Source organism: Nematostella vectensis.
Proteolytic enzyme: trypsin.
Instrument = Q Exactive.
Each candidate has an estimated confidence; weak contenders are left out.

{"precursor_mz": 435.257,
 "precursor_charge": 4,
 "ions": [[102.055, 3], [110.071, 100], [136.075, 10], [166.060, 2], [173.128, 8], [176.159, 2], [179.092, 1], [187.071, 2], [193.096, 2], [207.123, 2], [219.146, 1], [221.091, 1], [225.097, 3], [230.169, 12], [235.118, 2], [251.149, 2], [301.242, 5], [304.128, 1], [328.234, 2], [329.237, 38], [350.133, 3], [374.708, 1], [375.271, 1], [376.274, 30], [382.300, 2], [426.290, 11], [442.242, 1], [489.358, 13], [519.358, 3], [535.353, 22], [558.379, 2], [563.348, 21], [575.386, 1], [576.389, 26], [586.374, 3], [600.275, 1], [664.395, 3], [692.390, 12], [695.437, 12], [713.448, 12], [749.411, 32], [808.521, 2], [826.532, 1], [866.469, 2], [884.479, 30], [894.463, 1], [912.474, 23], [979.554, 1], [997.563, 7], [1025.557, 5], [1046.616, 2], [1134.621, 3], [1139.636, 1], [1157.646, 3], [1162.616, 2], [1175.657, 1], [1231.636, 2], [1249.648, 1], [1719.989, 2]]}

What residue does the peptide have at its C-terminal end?
Lysine, K.

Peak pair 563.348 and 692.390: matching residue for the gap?
The match is glutamate (E): gap 129.042, residue mass 129.043.

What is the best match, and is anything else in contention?
[TMT6plex]-VPHEGYIHSIK[TMT6plex] (secure, 99%)

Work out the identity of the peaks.
* 110.07 = imm. H
* 329.24 = b1
* 749.41 = b5
* 376.27 = y1
* 884.48 = a6
* 576.39 = y3
* 912.47 = b6
* 535.35 = a3
* 563.35 = b3
* 489.36 = y2
* 713.45 = y4
* 692.39 = b4
* 695.44 = y4-H2O
* 230.17 = cleaved tag
* 426.29 = b2
* 136.08 = imm. Y
* 997.56 = a7
* 1025.56 = b7
* 301.24 = a1
* 350.13 = int. EGY
* 102.06 = imm. E
* 225.10 = int. HS
* 664.40 = a4
* 1157.65 = y8-H2O
* 1134.62 = a8
* 1162.62 = b8
* 558.38 = y3-H2O
* 251.15 = int. IH
* 808.52 = y5-H2O
* 1046.62 = y7
* 235.12 = int. PH
* 187.07 = int. EG
* 1231.64 = b9-H2O
* 207.12 = int. PH-CO
* 193.10 = int. GY-CO
* 221.09 = int. GY
* 1249.65 = b9
* 1175.66 = y8
* 894.46 = b6-H2O
* 826.53 = y5

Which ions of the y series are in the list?
y1, y2, y3, y4, y5, y7 and y8.

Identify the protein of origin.
Uncharacterized protein (NEMVEDRAFT_v1g208719, A7S971), residues 247 to 257.

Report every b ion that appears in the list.
b1, b2, b3, b4, b5, b6, b7, b8 and b9.

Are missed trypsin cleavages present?
None were missed.